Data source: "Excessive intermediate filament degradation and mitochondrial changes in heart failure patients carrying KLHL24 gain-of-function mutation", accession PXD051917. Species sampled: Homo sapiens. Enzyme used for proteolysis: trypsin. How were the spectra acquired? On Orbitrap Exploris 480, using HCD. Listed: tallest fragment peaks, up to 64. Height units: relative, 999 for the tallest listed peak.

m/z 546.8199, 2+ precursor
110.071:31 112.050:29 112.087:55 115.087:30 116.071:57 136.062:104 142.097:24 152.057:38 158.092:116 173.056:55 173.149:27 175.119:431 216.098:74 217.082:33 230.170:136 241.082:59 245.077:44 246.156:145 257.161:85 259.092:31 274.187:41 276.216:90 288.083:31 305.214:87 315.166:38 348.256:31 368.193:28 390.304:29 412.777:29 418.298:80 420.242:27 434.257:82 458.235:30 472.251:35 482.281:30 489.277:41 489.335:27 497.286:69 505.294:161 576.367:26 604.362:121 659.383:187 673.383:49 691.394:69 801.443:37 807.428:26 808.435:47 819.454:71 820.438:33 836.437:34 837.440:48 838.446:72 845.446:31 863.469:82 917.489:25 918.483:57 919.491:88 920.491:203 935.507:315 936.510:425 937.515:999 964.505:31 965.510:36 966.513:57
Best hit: [TMTpro]-EAVSQVR
Confidence in the match: secure
Mods: a TMTpro tag on the N-terminus | Chemical formula: C40[13C]7H82N12[15N]2O15 | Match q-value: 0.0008 | Observed mass: 1091.625 Da | Stretches of unproven order: none
Peak labels: Imm-R-NH3 = 112.09 | y1-NH3 = 158.09 | y1 = 175.12 | y2-NH3 = 257.16 | y2 = 274.19 | tag ion = 305.21 | int VSQ = 315.17 | b1 = 434.26 | y4-NH3 = 472.25 | y4 = 489.28 | b2 = 505.29 | a3 = 576.37 | b3 = 604.36 | y6 = 659.38 | b4-H2O = 673.38 | b4 = 691.39 | b5-H2O = 801.44 | b5 = 819.45